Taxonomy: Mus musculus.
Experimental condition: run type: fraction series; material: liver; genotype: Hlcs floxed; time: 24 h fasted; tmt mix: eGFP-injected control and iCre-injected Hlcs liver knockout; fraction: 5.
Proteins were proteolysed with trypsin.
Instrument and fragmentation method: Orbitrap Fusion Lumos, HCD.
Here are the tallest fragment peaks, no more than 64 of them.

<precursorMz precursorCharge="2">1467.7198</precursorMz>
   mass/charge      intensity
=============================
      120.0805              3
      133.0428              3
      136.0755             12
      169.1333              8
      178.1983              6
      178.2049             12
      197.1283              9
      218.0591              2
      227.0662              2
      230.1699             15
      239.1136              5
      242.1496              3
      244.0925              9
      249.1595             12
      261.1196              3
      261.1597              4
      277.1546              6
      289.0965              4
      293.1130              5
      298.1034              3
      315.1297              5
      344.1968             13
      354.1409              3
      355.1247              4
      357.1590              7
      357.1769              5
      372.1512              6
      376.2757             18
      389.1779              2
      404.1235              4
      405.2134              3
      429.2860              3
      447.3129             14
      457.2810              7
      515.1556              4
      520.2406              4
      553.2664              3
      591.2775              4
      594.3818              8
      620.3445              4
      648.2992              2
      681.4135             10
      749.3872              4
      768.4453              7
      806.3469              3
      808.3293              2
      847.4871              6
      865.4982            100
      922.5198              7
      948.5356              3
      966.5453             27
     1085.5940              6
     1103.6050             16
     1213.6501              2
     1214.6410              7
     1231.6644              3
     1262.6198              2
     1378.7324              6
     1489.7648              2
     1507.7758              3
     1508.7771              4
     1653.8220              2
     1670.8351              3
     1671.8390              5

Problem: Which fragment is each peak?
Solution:
| m/z | ion |
|---|---|
| 865.4982 | y6 |
| 966.5453 | y7 |
| 376.2757 | y1 |
| 1103.6050 | y8 |
| 230.1699 | tag ion |
| 447.3129 | y2 |
| 344.1968 | int(PVF) |
| 136.0755 | imm(Y) |
| 249.1595 | a2 |
| 681.4135 | y4 |
| 197.1283 | int(PV) |
| 244.0925 | int(QD) |
| 169.1333 | int(PV-CO) |
| 594.3818 | y3 |
| 768.4453 | y5 |
| 1214.6410 | y9-NH3 |
| 357.1590 | int(C[+57.0215]PV) |
| 457.2810 | int(PVFL) |
| 1085.5940 | y8-H2O |
| 277.1546 | b2 |
| 372.1512 | int(QDAG) |
| 1378.7324 | y10 |
| 847.4871 | y6-H2O |
| 1671.8390 | y12 iso1 |
| 315.1297 | int(QDA) |
| 357.1769 | int(LQD) |
| 293.1130 | int(YE) |
| 239.1136 | int(HT) |
| 749.3872 | int(PVFLYE) |
| 520.2406 | b4 |
| 404.1235 | int(DAGC[+57.0215]) |
| 289.0965 | int(AGC[+57.0215]) |
| 620.3445 | int(PVFLY) |
| 261.1597 | int(FL) |
| 1508.7771 | y11 iso1 |
| 591.2775 | b5 |
| 948.5356 | y7-H2O |
| 1670.8351 | y12 |
| 553.2664 | int(FLYE) |
| 1507.7758 | y11 |
| 133.0428 | imm(C(cam)) |
| 405.2134 | b3 |
| 120.0805 | imm(F) |
| 1231.6644 | y9 |
| 242.1496 | int(LQ) |
| 1489.7648 | y11-H2O |
| 808.3293 | b7 |
| 648.2992 | b6 |
| 218.0591 | int(GC[+57.0215]) |
| 1653.8220 | y12-NH3 |
| 1213.6501 | y9-H2O |

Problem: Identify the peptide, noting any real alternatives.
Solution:
1. YLQDAGC[+57.0215]PVFLYEFQHTPSSFAK[+229.1629]	0.99

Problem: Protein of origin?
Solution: Carboxylesterase 3A (Ces3a, Q63880), residues 428 to 450.

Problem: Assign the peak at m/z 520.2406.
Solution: At m/z 520.2406: b4, corresponding to the first 4 residues (YLQD), charge 1+.

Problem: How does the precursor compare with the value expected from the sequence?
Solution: Calculated m/z 1467.7203 implies an error of -0.4 ppm.